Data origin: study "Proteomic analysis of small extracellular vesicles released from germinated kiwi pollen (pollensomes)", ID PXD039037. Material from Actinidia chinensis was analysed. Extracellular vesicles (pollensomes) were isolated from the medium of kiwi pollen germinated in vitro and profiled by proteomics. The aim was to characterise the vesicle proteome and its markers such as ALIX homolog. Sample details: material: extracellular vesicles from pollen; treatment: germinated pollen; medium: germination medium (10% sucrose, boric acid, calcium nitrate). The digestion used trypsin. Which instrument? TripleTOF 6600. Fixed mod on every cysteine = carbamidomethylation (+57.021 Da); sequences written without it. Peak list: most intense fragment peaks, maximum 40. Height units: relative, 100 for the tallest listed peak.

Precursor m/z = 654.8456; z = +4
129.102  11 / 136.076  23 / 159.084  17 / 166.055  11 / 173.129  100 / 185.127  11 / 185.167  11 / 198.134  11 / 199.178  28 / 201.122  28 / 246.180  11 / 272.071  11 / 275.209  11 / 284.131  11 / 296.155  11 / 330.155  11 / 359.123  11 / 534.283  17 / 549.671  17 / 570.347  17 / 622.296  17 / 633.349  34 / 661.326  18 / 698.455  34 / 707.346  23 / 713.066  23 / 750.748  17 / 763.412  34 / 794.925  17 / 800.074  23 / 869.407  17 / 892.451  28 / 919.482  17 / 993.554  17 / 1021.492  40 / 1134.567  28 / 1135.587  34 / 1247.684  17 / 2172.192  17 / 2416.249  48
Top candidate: TVEDVKDQINNLLIECVVSGDKK (90%)
Modified residues: only the fixed ones
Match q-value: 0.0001
From protein: Programmed cell death protein (CEY00_Acc23993, A0A2R6Q0T9)
Protein positions: 299-321
Organism: Actinidia chinensis
Neutral mass: 2615.353 Da
Peak annotations: a(2) (173.129), y(21) (2416.249), y(9) (1021.492), y(6) (633.349), y(20)-NH3++ (1135.587), b(2) (201.122), y(8) (892.451), y(10) (1134.567), y(11) (1247.684), y(5) (534.283), y(14)++ (794.925), y(19) (2172.192), y(1)-H2O (129.102), y(2) (275.209)